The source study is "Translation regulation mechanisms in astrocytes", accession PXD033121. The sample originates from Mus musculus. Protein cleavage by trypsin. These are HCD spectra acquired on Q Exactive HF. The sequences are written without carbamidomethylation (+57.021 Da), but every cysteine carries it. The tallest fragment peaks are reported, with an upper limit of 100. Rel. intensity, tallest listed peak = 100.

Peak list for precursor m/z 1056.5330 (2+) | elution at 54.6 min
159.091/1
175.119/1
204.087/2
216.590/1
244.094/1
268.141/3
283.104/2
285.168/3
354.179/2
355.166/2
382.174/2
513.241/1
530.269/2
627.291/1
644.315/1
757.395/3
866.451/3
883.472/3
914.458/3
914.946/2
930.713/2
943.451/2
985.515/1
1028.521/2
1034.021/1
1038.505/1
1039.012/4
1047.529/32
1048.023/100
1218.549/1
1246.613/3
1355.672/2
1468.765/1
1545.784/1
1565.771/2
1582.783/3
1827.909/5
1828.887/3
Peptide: QRPGQGLEW[Trp->Kynurenin]IGEINPSNGR
How sure: low, 40%
Measured neutral mass: 2111.051 Da
Fragment annotation:
mz,ion
159.091,imm(W)
175.119,y1
268.141,b2-NH3
285.168,b2
513.241,y5-NH3
530.269,y5
627.291,y6-NH3
644.315,y6
757.395,y7
866.451,b8
914.458,y17++
943.451,y9
1038.505,b9-H2O
1047.529,precursor-H2O++
1048.023,precursor-NH3++
1246.613,y11
1355.672,b12
1468.765,b13
1545.784,y14
1565.771,b14-NH3
1582.783,b14
1827.909,y17